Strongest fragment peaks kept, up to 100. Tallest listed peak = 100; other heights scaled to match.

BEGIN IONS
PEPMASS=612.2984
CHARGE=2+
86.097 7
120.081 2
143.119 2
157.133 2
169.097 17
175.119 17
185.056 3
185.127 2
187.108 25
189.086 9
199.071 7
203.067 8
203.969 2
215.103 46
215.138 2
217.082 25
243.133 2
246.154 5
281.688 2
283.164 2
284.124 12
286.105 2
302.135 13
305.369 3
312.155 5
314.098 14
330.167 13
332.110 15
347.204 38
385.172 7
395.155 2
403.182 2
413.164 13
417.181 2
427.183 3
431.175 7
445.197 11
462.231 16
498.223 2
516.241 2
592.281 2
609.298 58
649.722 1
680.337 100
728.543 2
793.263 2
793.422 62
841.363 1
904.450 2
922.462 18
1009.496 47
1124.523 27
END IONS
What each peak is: y1 (175.119) | y2 (246.154) | y3 (347.204) | y4 (462.231) | y5 (609.298) | y6 (680.337) | y7 (793.422) | y8 (922.462) | y9 (1009.496) | y10 (1124.523) | b2 (215.103) | b3 (302.135) | b4 (431.175) | y8-18 (904.450) | b3-18 (284.124) | b4-18 (413.164) | a2 (187.108) | a4 (403.182) | LA-28 internal (157.133) | DS-18 internal (185.056) | LA internal (185.127) | SE-28 internal (189.086) | SE-18 internal (199.071) | DS internal (203.067) | EL-28 internal (215.138) | SE internal (217.082) | EL internal (243.133) | SEL-18 internal (312.155) | DSE-18 internal (314.098) | SEL internal (330.167) | DSE internal (332.110) | imm. L/I (86.097) | imm. F (120.081)
Likeliest peptide: VDSELAFDTAR
Confidence: 0.99
Taxon: Verticillium dahliae
Residues the ladder does not order: none

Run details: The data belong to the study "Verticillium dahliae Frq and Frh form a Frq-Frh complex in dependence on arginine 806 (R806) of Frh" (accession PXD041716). The material is from Verticillium dahliae JR2. Sample conditions: strain: JR2; material: mycelium; medium: simulated xylem medium; time: 2 days; extract: GFP pull-down eluate. Proteins were proteolysed with trypsin. Measurements were performed with Q Exactive HF as the instrument. Processing: isotope clusters collapsed and converted to charge 1; other peaks left as measured.